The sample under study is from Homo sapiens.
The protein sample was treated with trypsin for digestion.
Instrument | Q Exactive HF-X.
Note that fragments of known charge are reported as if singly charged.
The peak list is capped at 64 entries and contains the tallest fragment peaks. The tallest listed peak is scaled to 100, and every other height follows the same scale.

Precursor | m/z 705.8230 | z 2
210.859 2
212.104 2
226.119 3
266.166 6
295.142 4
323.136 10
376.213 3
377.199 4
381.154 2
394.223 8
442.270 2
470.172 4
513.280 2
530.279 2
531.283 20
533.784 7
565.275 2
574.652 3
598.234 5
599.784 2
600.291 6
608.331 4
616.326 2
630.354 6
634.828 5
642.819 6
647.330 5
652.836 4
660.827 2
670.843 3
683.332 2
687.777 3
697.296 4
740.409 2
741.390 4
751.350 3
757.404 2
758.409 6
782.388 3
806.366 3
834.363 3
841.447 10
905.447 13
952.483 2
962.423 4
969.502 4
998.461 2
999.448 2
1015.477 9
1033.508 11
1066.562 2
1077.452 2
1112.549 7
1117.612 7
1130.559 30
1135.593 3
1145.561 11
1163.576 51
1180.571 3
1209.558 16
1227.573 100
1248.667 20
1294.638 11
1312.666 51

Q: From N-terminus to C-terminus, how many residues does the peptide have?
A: Residue count: 11.

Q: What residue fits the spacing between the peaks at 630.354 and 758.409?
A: Measured gap 128.055 versus residue mass 128.059: a match to glutamine (Q).

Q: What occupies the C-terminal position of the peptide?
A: Lysine, symbol K.

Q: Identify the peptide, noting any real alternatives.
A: LS(ph)PQM(ox)QVHQDK(+4) - 99%

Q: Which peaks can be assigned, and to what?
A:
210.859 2 unassigned
212.104 2 unassigned
226.119 3 unassigned
266.166 6 y(2)
295.142 4 unassigned
323.136 10 unassigned
376.213 3 y(3)-18
377.199 4 y(3)-17
381.154 2 int HQD
394.223 8 y(3)
442.270 2 unassigned
470.172 4 unassigned
513.280 2 y(4)-18
530.279 2 unassigned
531.283 20 y(4)
533.784 7 unassigned
565.275 2 unassigned
574.652 3 unassigned
598.234 5 unassigned
599.784 2 unassigned
600.291 6 y(10)-98^2+
608.331 4 unassigned
616.326 2 unassigned
630.354 6 y(5)
634.828 5 unassigned
642.819 6 unassigned
647.330 5 unassigned
652.836 4 unassigned
660.827 2 unassigned
670.843 3 unassigned
683.332 2 unassigned
687.777 3 unassigned
697.296 4 unassigned
740.409 2 unassigned
741.390 4 y(6)-17
751.350 3 unassigned
757.404 2 unassigned
758.409 6 y(6)
782.388 3 b(7)-98
806.366 3 unassigned
834.363 3 unassigned
841.447 10 y(7)-64
905.447 13 y(7)
952.483 2 unassigned
962.423 4 unassigned
969.502 4 y(8)-64
998.461 2 unassigned
999.448 2 unassigned
1015.477 9 unassigned
1033.508 11 y(8)
1066.562 2 y(9)-64
1077.452 2 unassigned
1112.549 7 y(9)-18
1117.612 7 unassigned
1130.559 30 y(9)
1135.593 3 unassigned
1145.561 11 unassigned
1163.576 51 unassigned
1180.571 3 unassigned
1209.558 16 unassigned
1227.573 100 unassigned
1248.667 20 unassigned
1294.638 11 unassigned
1312.666 51 unassigned

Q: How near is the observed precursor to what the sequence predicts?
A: Error +0.2 ppm vs. calculated m/z 705.8229.

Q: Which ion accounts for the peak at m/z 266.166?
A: What appears at m/z 266.166 is y(2), namely the last 2 residues (DK), charge 1+.

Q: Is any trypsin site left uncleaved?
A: It has none.